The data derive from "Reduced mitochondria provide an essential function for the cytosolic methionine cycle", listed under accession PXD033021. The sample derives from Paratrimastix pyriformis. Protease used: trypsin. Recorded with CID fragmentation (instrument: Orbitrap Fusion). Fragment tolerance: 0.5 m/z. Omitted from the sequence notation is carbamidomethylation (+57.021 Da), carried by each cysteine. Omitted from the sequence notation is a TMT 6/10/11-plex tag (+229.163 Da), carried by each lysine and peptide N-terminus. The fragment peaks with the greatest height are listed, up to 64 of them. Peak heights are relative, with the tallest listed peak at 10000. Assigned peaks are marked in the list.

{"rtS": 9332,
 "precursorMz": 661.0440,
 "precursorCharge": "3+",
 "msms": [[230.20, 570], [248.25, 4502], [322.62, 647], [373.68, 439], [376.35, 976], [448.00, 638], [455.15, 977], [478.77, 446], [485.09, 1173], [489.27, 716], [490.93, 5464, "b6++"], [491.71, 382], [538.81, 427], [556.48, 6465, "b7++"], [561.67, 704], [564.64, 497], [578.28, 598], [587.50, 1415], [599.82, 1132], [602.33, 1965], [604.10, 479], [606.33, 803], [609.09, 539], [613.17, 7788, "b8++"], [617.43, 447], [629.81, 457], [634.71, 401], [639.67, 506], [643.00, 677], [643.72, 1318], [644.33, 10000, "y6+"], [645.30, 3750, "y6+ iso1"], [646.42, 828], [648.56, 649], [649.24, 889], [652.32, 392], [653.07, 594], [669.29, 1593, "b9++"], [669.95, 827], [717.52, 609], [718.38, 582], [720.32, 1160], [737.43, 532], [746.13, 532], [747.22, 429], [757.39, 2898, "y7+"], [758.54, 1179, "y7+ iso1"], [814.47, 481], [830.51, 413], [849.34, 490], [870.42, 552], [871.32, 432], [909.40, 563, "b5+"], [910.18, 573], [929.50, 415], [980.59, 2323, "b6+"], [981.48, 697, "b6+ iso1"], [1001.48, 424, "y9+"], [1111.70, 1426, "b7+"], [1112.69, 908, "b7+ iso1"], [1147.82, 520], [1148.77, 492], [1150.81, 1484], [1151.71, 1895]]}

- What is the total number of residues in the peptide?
  15 residues long.

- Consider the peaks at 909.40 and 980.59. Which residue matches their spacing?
  The two peaks differ by 71.19; this matches alanine (A), residue mass 71.04.

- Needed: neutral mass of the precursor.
  A neutral mass of 1980.110 Da follows from (m/z − 1.00728) × 3.

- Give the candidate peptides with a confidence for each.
  LQQFYAMILPVTATR 99%

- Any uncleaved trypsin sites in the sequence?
  No missed cleavages.

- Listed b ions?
  b5, b6, b7, b8 and b9.

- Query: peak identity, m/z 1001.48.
  The peak at m/z 1001.48 is y9+: the last 9 residues (MILPVTATR), charge 1+.